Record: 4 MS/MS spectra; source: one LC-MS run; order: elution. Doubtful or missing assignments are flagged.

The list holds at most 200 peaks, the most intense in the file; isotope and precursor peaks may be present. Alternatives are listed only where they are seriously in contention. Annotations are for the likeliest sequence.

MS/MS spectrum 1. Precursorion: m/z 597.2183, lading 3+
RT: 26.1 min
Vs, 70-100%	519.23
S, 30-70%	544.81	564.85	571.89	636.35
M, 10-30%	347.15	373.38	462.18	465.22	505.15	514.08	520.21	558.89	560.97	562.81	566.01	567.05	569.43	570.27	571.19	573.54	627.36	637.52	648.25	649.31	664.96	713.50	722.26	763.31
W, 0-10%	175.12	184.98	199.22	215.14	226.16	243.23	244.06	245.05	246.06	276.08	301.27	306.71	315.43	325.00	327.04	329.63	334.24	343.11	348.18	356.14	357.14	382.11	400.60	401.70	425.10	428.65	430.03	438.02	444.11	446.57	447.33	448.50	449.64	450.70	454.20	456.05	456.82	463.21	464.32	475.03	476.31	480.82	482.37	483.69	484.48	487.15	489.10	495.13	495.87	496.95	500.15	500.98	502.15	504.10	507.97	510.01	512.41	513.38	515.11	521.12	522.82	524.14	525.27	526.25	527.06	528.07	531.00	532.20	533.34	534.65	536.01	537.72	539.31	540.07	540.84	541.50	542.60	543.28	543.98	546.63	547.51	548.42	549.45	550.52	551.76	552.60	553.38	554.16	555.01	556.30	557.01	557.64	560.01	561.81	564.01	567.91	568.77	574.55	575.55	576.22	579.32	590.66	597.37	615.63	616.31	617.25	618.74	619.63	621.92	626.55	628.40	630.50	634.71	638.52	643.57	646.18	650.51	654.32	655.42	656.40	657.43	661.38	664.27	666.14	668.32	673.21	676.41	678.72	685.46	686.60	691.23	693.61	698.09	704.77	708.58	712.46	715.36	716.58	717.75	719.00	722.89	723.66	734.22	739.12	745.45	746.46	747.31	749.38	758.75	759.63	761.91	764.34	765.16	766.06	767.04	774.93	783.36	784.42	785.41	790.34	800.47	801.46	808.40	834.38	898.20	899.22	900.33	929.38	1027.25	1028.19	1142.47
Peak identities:
175.12 → y1 +R
276.08 → y2 +T
347.15 → y3 +A
462.18 → y4 +D
519.23 → y5 +G
648.25 → y6 +E
763.31 → y7 +D
568.77 → y10^2 +EDE
243.23 → b2 +NK
1027.25 → b8
514.08 → b8^2
571.89 → b9^2 +D
636.35 → b10^2 +E
664.96 → b11^2 +G
722.26 → b12^2 +D
465.22 → b8-98^2
505.15 → b8-18^2
562.81 → b9-18^2
627.36 → b10-18^2
564.85 → precursor-98^3
463.21 → y4 isotope
520.21 → y5 isotope
649.31 → y6 isotope
764.34 → y7 isotope
1028.19 → b8 isotope
Call: NKS(+79.97)EDEDEDEGDATR - probable

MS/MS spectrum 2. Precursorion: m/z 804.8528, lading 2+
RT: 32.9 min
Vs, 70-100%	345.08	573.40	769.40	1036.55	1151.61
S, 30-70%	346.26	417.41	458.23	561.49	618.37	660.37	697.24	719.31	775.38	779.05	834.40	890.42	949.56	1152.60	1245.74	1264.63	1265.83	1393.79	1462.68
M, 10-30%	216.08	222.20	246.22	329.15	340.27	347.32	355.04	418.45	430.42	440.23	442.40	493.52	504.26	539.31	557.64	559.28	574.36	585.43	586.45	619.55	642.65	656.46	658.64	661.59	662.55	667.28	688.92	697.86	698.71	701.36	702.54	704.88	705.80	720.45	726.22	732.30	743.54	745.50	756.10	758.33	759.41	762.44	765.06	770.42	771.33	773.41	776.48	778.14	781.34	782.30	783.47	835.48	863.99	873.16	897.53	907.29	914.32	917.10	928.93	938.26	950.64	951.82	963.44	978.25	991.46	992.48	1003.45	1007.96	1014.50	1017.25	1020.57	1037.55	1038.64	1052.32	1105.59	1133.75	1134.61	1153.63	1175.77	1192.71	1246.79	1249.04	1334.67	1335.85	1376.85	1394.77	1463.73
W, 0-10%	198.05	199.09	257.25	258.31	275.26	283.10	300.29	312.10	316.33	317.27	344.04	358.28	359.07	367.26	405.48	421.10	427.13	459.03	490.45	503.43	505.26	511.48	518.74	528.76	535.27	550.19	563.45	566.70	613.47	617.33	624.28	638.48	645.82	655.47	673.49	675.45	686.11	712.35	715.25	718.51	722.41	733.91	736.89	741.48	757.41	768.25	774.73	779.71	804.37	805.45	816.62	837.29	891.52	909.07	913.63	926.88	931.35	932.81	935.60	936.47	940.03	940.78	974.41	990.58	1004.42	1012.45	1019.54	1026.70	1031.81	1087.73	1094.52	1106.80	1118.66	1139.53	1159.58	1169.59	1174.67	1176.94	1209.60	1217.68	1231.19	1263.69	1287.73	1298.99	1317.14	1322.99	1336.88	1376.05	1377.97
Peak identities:
275.26 → y2 +QK
417.41 → y4 +AA
504.26 → y5 +S
561.49 → y6 +G
618.37 → y7 +G
719.31 → y8 +T
834.40 → y9 +D
949.56 → y10 +D
1036.55 → y11 +S
1151.61 → y12 +D
1264.63 → y13 +I
1393.79 → y14 +E
216.08 → b2 +(+57.02)-SA
345.08 → b3 +E
458.23 → b4 +I
573.40 → b5 +D
660.37 → b6 +S
775.38 → b7 +D
890.42 → b8 +D
991.46 → b9 +T
1105.59 → b11 +GG
1263.69 → b13 +SA
1334.67 → b14 +A
1462.68 → b15 +Q
257.25 → y2-18
1019.54 → y11-17
198.05 → b2-18
440.23 → b4-18
757.41 → b7-18
1174.67 → b12-18
574.36 → b5 isotope
619.55 → y7 isotope
720.45 → y8 isotope
776.48 → b7 isotope
835.48 → y9 isotope
891.52 → b8 isotope
950.64 → y10 isotope
1037.55 → y11 isotope
1152.60 → y12 isotope
1335.85 → b14 isotope
1394.77 → y14 isotope
1463.73 → b15 isotope
Call: (+57.02)-SAEIDSDDTGGSAAQK - favoured

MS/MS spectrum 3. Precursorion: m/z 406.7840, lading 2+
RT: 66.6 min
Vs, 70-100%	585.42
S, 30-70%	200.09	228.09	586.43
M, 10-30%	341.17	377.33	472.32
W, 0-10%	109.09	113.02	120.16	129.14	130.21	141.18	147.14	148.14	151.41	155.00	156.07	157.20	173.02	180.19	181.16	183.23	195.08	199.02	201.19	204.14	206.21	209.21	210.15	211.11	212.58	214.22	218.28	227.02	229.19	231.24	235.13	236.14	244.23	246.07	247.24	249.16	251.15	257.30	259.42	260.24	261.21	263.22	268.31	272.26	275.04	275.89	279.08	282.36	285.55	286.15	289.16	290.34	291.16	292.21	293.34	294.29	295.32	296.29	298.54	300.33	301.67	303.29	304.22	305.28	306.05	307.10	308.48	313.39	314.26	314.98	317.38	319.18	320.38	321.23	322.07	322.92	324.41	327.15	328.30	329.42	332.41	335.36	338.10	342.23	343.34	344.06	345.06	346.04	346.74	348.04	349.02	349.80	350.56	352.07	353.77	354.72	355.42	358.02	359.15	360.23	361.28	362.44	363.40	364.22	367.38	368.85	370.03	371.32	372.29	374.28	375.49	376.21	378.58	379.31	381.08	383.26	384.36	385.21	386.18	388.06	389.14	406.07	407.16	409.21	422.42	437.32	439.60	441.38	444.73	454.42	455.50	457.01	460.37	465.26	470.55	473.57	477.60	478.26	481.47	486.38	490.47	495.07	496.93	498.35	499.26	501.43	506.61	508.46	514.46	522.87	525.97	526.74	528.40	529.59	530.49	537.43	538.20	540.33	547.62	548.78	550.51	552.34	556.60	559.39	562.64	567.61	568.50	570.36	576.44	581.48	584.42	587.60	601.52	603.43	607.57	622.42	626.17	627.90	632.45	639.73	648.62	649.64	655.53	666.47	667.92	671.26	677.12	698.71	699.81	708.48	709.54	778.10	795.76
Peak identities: nothing assigned
Call: unknown

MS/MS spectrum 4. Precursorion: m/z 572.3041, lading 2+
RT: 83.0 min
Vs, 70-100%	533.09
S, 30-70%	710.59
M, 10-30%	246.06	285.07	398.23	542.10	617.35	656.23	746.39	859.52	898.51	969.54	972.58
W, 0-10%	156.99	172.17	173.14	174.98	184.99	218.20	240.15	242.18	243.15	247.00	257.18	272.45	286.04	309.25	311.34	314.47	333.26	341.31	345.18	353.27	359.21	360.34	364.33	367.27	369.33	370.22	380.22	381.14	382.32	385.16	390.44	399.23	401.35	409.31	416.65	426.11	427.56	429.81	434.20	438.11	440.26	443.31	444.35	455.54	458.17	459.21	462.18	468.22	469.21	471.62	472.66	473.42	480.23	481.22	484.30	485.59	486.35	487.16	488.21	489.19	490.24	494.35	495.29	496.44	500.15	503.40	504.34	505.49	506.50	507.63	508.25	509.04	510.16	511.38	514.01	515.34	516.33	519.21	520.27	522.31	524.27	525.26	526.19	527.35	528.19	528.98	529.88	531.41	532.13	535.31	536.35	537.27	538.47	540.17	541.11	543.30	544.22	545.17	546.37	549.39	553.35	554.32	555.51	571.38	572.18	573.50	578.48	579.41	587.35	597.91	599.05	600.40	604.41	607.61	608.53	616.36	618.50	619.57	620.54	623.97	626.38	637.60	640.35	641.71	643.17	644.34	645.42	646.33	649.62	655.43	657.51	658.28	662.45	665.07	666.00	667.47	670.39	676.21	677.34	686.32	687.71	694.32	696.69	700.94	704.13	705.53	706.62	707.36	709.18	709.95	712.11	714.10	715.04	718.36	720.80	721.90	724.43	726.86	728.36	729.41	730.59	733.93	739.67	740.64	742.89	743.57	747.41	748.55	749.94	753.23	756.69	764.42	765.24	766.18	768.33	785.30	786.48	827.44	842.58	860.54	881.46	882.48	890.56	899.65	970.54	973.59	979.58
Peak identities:
246.06 → y2 +AR
359.21 → y3 +L
488.21 → y4 +E
617.35 → y5 +E
746.39 → y6 +E
859.52 → y7 +L
972.58 → y8 +L
172.17 → b1 +(+43.01)-Q
285.07 → b2 +L
398.23 → b3 +L
527.35 → b4 +E
656.23 → b5 +E
785.30 → b6 +E
898.51 → b7 +L
969.54 → b8 +A
728.36 → y6-18
380.22 → b3-18
381.14 → b3-17
360.34 → y3 isotope
382.32 → b3-17 isotope
399.23 → b3 isotope
489.19 → y4 isotope
528.19 → b4 isotope
729.41 → y6-18 isotope
747.41 → y6 isotope
786.48 → b6 isotope
860.54 → y7 isotope
899.65 → b7 isotope
970.54 → b8 isotope
973.59 → y8 isotope
Call: (+43.01)-QLLEEELAR - probable

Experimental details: Species of origin: Homo sapiens. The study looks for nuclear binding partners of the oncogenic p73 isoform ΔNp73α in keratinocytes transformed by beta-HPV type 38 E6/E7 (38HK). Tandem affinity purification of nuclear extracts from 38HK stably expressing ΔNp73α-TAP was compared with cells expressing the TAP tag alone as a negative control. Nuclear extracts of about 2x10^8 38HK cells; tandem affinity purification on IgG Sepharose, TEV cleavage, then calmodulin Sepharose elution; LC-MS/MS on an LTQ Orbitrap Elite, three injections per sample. Conditions of this sample: strain: 38HK (HPV38 E6/E7-transformed keratinocytes); material: nuclear protein extract; extract: tandem affinity purification (IgG then calmodulin). The digesting enzyme was trypsin. Fragmentation: CID; instrument: LTQ Orbitrap Elite. Fragment tolerance: 0.5 m/z.